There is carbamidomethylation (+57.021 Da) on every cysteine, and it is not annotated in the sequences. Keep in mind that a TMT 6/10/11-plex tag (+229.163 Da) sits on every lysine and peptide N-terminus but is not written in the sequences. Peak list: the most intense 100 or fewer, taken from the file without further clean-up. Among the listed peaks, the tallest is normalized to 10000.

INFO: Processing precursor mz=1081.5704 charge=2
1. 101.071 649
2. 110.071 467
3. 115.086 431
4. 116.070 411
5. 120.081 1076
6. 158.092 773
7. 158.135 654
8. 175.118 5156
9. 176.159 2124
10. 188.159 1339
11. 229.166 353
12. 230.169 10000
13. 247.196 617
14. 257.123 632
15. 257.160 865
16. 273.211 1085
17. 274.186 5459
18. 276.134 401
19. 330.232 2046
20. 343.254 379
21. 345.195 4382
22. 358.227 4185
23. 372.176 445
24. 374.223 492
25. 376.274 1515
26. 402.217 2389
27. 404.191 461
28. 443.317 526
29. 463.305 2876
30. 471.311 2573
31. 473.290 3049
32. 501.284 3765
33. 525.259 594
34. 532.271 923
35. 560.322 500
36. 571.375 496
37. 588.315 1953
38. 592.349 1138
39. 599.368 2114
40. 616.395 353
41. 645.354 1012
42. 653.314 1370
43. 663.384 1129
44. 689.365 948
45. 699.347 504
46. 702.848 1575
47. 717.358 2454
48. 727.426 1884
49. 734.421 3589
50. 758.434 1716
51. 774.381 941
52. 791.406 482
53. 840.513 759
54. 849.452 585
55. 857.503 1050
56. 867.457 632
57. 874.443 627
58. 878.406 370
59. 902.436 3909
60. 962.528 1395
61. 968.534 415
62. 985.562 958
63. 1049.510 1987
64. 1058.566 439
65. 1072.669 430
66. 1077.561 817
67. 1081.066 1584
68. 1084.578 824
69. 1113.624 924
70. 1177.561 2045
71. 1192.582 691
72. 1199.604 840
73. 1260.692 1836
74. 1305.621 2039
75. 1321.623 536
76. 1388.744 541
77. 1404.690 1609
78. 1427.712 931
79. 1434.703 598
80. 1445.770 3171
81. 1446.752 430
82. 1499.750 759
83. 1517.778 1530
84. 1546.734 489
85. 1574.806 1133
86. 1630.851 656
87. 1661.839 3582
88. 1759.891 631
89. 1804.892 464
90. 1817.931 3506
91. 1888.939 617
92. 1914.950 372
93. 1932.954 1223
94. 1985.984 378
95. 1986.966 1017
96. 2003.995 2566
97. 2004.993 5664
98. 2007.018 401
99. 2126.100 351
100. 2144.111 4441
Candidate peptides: {"DGVSEGQFQQVLLEEVR": "high, 99%"}
Theoretical neutral mass: 2161.1218 Da
Explained intensity: 56%
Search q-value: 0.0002
Species: Nematostella vectensis
Observed mass: 2161.126 Da
What each peak is:
175.118 → y1
274.186 → y2
532.271 → y4
645.354 → y5
758.434 → y6
857.503 → y7
985.562 → y8
1113.624 → y9
1260.692 → y10
1388.744 → y11
1445.770 → y12
1574.806 → y13
1661.839 → y14
1817.931 → y16
345.195 → b1
402.217 → b2
501.284 → b3
588.315 → b4
717.358 → b5
774.381 → b6
902.436 → b7
1049.510 → b8
1177.561 → b9
1305.621 → b10
1404.690 → b11
1517.778 → b12
1630.851 → b13
1759.891 → b14
1888.939 → b15
158.092 → y1-NH3
257.160 → y2-NH3
968.534 → y8-NH3
699.347 → b5-H2O
1499.750 → b12-H2O
374.223 → a2
473.290 → a3
560.322 → a4
689.365 → a5
874.443 → a7
257.123 → int(QQ)
276.134 → int(QF)
372.176 → int(LEE)
404.191 → int(QFQ)
101.071 → imm Q
120.081 → imm F
230.169 → cleaved tag

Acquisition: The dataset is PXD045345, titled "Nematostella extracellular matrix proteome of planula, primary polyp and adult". Taxonomy: Nematostella vectensis. Sample details: material: decellularized mesoglea (extracellular matrix). Digestion protease: trypsin. Instrument | Q Exactive.